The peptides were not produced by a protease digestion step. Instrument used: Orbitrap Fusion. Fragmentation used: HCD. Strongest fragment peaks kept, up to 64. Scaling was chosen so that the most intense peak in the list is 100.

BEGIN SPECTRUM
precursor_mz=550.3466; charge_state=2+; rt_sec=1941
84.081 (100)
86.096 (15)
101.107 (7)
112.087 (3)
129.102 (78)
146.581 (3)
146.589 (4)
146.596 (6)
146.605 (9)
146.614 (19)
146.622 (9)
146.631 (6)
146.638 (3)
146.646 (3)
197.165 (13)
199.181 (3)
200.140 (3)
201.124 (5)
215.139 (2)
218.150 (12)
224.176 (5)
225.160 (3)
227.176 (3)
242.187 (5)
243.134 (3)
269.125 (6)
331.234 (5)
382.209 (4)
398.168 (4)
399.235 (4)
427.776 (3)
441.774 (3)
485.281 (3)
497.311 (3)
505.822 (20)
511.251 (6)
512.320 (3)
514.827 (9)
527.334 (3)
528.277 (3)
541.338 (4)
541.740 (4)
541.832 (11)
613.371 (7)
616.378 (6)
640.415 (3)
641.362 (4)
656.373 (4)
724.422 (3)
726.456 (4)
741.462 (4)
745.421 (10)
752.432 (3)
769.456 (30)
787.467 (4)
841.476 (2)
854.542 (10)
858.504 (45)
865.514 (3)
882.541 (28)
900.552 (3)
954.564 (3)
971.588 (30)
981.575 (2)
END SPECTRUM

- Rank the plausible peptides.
  KLLEREIKA
ID confidence: 99%

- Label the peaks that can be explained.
  * 84.08 = imm(K-NH3)
* 86.10 = imm(L/I)
* 101.11 = a_1
* 112.09 = imm(R-NH3)
* 199.18 = LL-CO internal
* 200.14 = y_2-H2O
* 201.12 = y_2-NH3
* 215.14 = LE-CO internal
* 218.15 = y_2
* 224.18 = b_2-H2O
* 225.16 = b_2-NH3
* 227.18 = LL internal
* 242.19 = b_2
* 243.13 = LE internal
* 331.23 = y_3
* 399.24 = LER internal
* 441.77 = b_7^2
* 497.31 = b_8-NH3^2
* 505.82 = b_8^2
* 512.32 = LLER internal
* 527.33 = REIK internal
* 528.28 = LERE internal
* 541.34 = precursor-H2O^2
* 541.83 = precursor-NH3^2
* 616.38 = y_5
* 640.42 = b_5
* 741.46 = a_6
* 745.42 = y_6
* 752.43 = b_6-NH3
* 769.46 = b_6
* 841.48 = y_7-NH3
* 854.54 = a_7
* 858.50 = y_7
* 865.51 = b_7-NH3
* 882.54 = b_7
* 954.56 = y_8-NH3
* 971.59 = y_8

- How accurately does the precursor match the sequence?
  Error +2.3 ppm vs. calculated m/z 550.3453.

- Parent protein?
  RanBP-type and C3HC4-type zinc finger-containing protein 1 (RBCK1, Q9BYM8), residues 335 to 343.

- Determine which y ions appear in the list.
  y2, y3, y5, y6, y7 and y8.

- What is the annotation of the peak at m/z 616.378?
  The peak at m/z 616.378 belongs to y_5, i.e. the last 5 residues (REIKA), charge 1+.